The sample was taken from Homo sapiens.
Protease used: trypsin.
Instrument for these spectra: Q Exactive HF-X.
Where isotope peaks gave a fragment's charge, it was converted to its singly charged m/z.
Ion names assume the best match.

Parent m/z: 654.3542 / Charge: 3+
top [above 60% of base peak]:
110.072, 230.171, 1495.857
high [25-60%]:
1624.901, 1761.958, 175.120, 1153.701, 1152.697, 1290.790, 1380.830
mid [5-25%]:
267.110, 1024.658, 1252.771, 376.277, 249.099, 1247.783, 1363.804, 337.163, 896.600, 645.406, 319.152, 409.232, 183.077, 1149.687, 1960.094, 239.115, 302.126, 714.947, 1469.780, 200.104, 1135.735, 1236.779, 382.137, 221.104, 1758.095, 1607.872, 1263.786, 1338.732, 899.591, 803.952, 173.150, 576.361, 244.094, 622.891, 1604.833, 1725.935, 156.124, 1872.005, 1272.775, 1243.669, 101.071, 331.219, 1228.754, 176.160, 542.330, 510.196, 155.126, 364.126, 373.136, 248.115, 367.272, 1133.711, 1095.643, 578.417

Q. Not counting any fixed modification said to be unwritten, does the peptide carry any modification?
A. Yes. What should be reported: a TMT 6/10/11-plex tag on K11 and a TMT 6/10/11-plex tag on K12.

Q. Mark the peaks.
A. 101.07 (immonium Q), 110.07 (immonium H), 183.08 (b2-NH3), 200.10 (b2), 230.17 (cleaved tag), 239.12 (internal HE-CO), 244.09 (internal DQ), 249.10 (internal HE-H2O), 267.11 (internal HE), 319.15 (b3-H2O), 337.16 (b3), 364.13 (internal HED-H2O), 367.27 (y2 2+), 373.14 (internal EDQ), 376.28 (y1), 382.14 (internal HED), 510.20 (internal QHED), 803.95 (y9-H2O 2+), 896.60 (y3), 1024.66 (y4), 1153.70 (y5), 1252.77 (y6), 1363.80 (y7-NH3), 1380.83 (y7), 1495.86 (y8), 1607.87 (y9-NH3), 1624.90 (y9), 1761.96 (y10), 1872.01 (y11-H2O)

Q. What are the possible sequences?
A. AQHEDQVEQYK[TMT6plex]K[TMT6plex]
Confidence: 99%
Other possibilities: none

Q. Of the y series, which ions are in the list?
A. y1, y2, y3, y4, y5, y6, y7, y8, y9 and y10.

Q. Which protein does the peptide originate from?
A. Prelamin-A/C (LMNA, P02545), residues 250 to 261.

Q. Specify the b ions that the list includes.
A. b2 and b3.